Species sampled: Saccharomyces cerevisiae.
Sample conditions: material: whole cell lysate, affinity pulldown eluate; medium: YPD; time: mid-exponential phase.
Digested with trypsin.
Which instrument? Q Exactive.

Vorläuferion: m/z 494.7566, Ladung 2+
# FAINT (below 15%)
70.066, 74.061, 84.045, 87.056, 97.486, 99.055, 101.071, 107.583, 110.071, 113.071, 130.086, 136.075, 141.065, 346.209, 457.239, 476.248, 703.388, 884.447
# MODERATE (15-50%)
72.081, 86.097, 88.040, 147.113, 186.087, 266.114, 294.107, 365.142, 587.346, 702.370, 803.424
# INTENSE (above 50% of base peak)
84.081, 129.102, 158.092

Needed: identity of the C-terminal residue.
K, lysine.

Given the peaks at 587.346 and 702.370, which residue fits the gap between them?
It works out to 115.024, which fits aspartate (D) (residue mass 115.027).

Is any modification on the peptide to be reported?
The answer is no.

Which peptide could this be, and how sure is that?
NATDLQQAK
Assignment confidence: 99%

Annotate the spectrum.
ion	m/z
y(1)+	147.113
y(3)+	346.209
y(5)+	587.346
y(6)+	702.370
y(7)+	803.424
b(2)+	186.087
y(1)-H2O+	129.102
y(1)-NH3+	130.086
y(4)-NH3+	457.239
a(1)+	87.056
a(2)+	158.092
imm. T	74.061
imm. Q-NH3	84.045
imm. K-NH3	84.081
imm. L/I	86.097
imm. D	88.040
imm. Q	101.071

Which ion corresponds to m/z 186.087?
m/z: 186.087 | Ion: b(2)+ | Description: the first 2 residues (NA), charge 1+